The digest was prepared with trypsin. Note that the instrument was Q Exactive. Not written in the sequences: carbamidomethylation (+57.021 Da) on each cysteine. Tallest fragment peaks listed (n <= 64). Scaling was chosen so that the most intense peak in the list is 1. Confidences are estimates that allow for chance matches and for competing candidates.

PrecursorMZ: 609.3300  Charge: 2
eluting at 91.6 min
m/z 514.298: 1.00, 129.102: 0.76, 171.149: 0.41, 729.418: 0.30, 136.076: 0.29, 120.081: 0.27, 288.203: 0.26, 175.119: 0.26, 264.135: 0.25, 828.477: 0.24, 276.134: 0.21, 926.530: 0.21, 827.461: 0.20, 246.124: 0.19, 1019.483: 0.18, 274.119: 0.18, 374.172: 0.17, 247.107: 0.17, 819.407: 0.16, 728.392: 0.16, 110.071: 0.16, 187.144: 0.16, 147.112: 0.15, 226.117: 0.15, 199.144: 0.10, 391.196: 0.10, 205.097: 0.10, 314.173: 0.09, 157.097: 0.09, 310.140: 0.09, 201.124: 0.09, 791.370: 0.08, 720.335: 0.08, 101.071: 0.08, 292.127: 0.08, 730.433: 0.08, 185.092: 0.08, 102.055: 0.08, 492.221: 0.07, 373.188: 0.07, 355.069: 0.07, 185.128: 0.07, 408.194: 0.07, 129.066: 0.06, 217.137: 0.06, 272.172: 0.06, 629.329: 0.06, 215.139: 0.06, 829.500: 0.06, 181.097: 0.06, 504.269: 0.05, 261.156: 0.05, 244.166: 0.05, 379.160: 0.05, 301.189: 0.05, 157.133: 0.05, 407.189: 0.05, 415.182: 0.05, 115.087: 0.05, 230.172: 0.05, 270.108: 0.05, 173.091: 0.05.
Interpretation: QYVVVDPEIR
Chance of being right: 0.99
Next best: n/a
Modified residues: none | Elemental formula: C55H88N14O17 | Share of listed intensity explained: 39% | Bond coverage: 7 of 9 | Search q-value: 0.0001 | Observed mass: 1216.645 Da | Residues whose order the peaks leave open: Q1-Y2, P7-E8
Ions assigned:
514.298 y(4)
136.076 Y immonium
288.203 y(2)
175.119 y(1)
264.135 a(2)
926.530 y(8)
827.461 y(7)
274.119 b(2)-H2O
374.172 b(3)-NH3
728.392 y(6)
391.196 b(3)
314.173 internal VVD
101.071 a(1)
292.127 b(2)
102.055 E immonium
373.188 b(3)-H2O
629.329 y(5)